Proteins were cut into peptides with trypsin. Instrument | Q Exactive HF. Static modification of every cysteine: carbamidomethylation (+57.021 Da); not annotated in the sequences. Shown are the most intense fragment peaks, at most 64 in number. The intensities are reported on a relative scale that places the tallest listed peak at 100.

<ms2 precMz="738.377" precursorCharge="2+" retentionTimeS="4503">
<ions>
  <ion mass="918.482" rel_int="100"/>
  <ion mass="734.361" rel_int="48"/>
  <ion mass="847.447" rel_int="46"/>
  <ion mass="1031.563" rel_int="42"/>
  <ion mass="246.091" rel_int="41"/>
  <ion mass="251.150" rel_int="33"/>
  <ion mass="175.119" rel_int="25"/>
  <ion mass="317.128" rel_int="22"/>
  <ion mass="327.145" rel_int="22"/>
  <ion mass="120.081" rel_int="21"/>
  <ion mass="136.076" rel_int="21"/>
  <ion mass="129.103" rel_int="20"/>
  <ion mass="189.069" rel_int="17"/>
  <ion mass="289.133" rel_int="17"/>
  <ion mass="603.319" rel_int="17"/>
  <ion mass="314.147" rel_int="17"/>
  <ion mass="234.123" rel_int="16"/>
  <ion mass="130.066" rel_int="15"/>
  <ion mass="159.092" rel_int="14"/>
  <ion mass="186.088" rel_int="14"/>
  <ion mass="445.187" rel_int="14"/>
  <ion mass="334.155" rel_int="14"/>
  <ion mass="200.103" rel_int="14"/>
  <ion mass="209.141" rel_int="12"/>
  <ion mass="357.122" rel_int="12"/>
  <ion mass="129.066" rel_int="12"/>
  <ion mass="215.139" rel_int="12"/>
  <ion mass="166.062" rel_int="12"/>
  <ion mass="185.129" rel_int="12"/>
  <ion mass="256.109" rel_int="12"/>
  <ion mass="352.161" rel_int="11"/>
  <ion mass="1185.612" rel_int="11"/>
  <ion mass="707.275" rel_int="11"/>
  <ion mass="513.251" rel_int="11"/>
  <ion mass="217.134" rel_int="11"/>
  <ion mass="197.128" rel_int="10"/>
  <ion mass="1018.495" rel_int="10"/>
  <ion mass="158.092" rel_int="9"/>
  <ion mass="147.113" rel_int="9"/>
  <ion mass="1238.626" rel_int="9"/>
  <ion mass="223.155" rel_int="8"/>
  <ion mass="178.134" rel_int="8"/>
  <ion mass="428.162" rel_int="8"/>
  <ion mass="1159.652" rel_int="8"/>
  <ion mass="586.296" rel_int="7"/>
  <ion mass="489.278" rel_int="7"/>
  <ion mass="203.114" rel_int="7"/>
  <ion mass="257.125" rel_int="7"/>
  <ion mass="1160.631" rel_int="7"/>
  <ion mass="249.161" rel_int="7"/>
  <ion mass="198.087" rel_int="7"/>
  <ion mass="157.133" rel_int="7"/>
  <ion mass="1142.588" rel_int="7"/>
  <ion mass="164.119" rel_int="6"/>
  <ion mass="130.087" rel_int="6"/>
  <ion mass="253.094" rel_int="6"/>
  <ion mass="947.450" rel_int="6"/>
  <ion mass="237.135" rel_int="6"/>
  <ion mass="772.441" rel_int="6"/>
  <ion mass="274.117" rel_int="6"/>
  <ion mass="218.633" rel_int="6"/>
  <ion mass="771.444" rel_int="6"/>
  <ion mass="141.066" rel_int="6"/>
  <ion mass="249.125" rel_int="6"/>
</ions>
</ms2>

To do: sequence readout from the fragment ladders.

Charge 2+ and m/z 738.377 put the neutral mass of the precursor at 1474.739 Da.

y ions in order from the C-terminus, measured from water plus a proton (19.018):
y1 175.119: +156.101 = R
y 489.278: +314.159 = a gap that could be K + W
y 603.319: +114.041 = N
y 734.361: +131.042 = M
y 847.447: +113.086 = L/I
y 918.482: +71.035 = A
y 1031.563: +113.081 = L/I
From the last y ion to the intact peptide (MH+): 444.18 = a gap that this step does not resolve

The b ions, taken from the N-terminus, build up from a proton (1.007):
b2 189.069: +188.062 = a gap that could be G + M, or S + T
b3 246.091: +57.022 = G
b4 317.128: +71.037 = A
b5 445.187: +128.059 = Q

From these steps alone: <188.062>GAQLALMN<314.159>R. L is written for L/I.

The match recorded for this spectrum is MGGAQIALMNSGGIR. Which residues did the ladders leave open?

188.062: MG, 188.062 by calculation
314.159: SGGI, 314.159 by calculation
Whole peptide: calculated 1474.738 Da, measured 1474.739.

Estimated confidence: 0.99
Assignments:
175.119  y1
489.278  y5
603.319  y6
734.361  y7
847.447  y8
918.482  y9
1031.563  y10
189.069  b2
246.091  b3
317.128  b4
445.187  b5
158.092  y1-NH3
586.296  y6-NH3
428.162  b5-NH3
289.133  a4
129.066  int GA
157.133  int IA-CO
185.129  int IA
186.088  int GGA
200.103  int AQ
257.125  int GAQ
314.147  int GGAQ